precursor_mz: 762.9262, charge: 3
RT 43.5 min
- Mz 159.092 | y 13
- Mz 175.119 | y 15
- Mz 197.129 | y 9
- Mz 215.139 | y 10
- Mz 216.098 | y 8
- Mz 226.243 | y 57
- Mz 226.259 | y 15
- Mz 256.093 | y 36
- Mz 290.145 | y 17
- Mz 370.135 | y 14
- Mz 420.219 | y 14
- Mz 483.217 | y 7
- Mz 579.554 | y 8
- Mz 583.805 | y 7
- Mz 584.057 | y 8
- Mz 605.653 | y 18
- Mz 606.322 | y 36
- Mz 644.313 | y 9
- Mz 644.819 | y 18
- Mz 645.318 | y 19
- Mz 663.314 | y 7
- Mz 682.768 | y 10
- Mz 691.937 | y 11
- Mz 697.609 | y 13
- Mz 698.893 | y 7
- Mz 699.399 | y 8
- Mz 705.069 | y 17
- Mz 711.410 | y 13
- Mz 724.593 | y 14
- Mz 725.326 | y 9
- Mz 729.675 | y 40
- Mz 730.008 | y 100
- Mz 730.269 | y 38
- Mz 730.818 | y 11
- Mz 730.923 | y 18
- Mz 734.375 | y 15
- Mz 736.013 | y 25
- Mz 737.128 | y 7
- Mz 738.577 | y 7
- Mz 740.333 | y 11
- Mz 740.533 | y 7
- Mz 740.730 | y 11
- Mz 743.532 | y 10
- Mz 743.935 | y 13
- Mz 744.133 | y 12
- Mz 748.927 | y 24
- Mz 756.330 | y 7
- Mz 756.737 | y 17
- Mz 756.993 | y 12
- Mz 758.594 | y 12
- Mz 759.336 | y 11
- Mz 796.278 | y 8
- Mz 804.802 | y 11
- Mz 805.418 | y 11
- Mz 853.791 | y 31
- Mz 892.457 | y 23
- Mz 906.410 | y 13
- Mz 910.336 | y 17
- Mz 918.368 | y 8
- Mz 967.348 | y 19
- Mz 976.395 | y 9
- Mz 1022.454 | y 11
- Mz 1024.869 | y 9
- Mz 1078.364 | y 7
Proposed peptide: S(ph)ADNLDEMEET(ph)DDEKDDR (90%)
Monoisotopic mass: 2285.7556 Da
Share of listed intensity explained: 24%
Bonds covered: 7 of 17
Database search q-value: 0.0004
Neutral mass: 2285.757 Da
Stretches of unproven order: S1-A2, E7-D16
Fragment annotation: y1 = 175.119, b3-H3PO4 = 256.093, y2 = 290.145, b4-H3PO4 = 370.135, b5-H3PO4 = 483.217, y11-H3PO4 2+ = 682.768, precursor-H3PO4 3+ = 730.269, y6-H2O = 759.336, y12 2+ = 796.278, y13-H3PO4 2+ = 804.802, y13 2+ = 853.791, y14 2+ = 910.336, y15-H3PO4 2+ = 918.368, y15 2+ = 967.348, y16 2+ = 1024.869

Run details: Species of origin: Arabidopsis thaliana. The sample: strain: Col-0; genotype: wild type; material: root; treatment: abscisic acid (ABA); dose: 50 µM; time: 0 min; extract: phosphopeptide enrichment (HAMMOC). Cleavage enzyme: trypsin. Acquisition details: instrument Q Exactive, fragmentation HCD.